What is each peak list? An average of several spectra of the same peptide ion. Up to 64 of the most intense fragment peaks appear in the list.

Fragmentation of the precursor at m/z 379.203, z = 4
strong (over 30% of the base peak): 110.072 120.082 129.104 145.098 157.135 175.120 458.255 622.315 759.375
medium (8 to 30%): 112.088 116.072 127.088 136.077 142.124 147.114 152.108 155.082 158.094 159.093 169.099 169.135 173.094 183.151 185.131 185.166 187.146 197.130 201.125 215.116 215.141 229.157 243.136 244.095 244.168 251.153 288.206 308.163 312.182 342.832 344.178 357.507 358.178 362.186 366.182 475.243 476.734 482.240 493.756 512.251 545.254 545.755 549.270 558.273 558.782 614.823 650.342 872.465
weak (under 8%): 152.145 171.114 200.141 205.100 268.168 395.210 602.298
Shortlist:
1. LTALENLHFYHR (0.99)
PTMs: none | Matched intensity: 59% | Bond coverage: 10 of 11 | Source protein: Cytochrome c biogenesis ATP-binding export protein CcmA (ccmA, P33931) | Order not fixed by the main ion series: L1-T2
Annotation: 175.120 y1 | 312.182 y2 | 475.243 y3 | 622.315 y4 | 759.375 y5 | 872.465 y6 | 493.756 y7 2+ | 558.273 y8 2+ | 614.823 y9 2+ | 650.342 y10 2+ | 215.141 b2 | 158.094 y1-NH3 | 549.270 y8-H2O 2+ | 197.130 b2-H2O | 268.168 b3-H2O | 187.146 a2 | 145.098 int(TA-CO) | 155.082 int(TA-H2O) | 157.135 int(AL-CO) | 173.094 int(TA) | 185.131 int(AL) | 243.136 int(LE) | 244.095 int(EN) | 251.153 int(LH) | 110.072 H immonium | 112.088 R-NH3 immonium | 120.082 F immonium | 136.077 Y immonium | 558.782 y8 2+ isotope

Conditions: The sample under study is from Escherichia coli. MS/MS fragmentation: HCD.